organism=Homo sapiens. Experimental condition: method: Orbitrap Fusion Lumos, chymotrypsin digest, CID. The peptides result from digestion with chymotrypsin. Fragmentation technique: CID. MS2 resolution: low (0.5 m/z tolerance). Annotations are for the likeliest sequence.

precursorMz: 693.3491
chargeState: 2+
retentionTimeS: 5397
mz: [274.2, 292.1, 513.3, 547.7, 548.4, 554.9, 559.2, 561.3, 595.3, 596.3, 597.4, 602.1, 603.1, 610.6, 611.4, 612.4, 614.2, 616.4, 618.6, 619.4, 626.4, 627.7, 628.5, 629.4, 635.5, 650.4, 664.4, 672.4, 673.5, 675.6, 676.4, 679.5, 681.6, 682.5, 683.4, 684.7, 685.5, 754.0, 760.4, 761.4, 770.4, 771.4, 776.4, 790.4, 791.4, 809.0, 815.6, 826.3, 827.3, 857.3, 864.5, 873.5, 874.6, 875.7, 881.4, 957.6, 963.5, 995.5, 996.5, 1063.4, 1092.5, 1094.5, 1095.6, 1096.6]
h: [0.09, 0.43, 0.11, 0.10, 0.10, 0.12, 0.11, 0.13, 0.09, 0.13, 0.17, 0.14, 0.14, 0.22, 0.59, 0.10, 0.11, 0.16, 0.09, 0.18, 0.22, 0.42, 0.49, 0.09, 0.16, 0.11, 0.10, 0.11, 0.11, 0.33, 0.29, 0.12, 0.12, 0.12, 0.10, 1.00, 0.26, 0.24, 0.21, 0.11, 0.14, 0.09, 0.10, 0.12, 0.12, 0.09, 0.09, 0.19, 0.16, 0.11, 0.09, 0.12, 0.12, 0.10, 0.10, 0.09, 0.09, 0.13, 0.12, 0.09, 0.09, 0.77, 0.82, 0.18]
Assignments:
ion	m/z
y(2)	292.1
y(5)	559.2
y(6)	616.4
y(8)	760.4
y(9)	873.5
b(4)	513.3
b(5)	626.4
b(7)	770.4
b(10)	995.5
b(11)	1094.5
y(2)-18	274.2
parent-18(2+)	684.7
y(8) isotope	761.4
b(7) isotope	771.4
Candidate peptides:
1) HFVELGSGPAVC(cam)L: 99%
Monoisotopic mass: 1384.6809 Da | Explained intensity: 31% | Protein: Bifunctional epoxide hydrolase 2 (EPHX2, P34913) | Position in protein: 251-263 | Measured neutral mass: 1384.684 Da